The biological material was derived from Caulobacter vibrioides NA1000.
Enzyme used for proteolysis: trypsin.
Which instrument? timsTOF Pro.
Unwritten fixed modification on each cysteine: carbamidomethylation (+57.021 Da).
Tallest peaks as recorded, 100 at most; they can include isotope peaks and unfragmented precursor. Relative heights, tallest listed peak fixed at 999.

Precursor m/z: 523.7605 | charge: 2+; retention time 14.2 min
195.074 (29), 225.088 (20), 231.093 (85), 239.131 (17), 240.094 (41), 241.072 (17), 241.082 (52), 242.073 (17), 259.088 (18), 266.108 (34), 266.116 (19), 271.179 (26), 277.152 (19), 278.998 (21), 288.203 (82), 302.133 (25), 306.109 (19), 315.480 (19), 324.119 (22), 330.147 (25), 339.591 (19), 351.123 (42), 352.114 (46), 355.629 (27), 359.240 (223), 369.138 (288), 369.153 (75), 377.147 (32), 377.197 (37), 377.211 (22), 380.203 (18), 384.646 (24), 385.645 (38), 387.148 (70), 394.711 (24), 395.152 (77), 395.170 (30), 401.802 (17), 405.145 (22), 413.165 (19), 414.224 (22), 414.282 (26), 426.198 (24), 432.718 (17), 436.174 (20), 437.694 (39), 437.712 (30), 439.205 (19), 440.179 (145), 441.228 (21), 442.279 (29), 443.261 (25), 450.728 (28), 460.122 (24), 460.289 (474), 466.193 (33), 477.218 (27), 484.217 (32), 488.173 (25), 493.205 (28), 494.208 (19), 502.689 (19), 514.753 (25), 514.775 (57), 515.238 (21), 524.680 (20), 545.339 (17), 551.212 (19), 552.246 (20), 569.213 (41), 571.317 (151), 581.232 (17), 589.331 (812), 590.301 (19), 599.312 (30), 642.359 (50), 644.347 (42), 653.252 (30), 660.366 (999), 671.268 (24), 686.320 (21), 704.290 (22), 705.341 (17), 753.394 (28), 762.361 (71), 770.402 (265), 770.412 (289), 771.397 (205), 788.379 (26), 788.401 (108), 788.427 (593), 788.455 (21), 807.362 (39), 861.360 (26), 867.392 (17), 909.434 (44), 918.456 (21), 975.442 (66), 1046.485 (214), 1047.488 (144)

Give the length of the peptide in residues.
Number of residues: 9.

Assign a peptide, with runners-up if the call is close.
EEQAETALR - near certain, 99%

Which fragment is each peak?
231.093 is a2, 241.082 is b2-H2O, 259.088 is b2, 271.179 is y2-NH3, 288.203 is y2, 302.133 is int. AET, 359.240 is y3, 369.138 is b3-H2O, 387.148 is b3, 394.711 is y7(2+), 440.179 is b4-H2O, 442.279 is y4-H2O, 443.261 is y4-NH3, 450.728 is y8-NH3(2+), 460.289 is y4, 514.753 is parent-H2O(2+), 515.238 is parent-NH3(2+), 569.213 is b5-H2O, 571.317 is y5-H2O, 589.331 is y5, 642.359 is y6-H2O, 660.366 is y6, 770.412 is y7-H2O, 788.427 is y7

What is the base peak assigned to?
m/z 660.366 is identified as y6, representing the last 6 residues (AETALR), charge 1+.

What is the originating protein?
Integral membrane protein (CCNA_00516, A0A0H3C5M9), residues 179 to 187.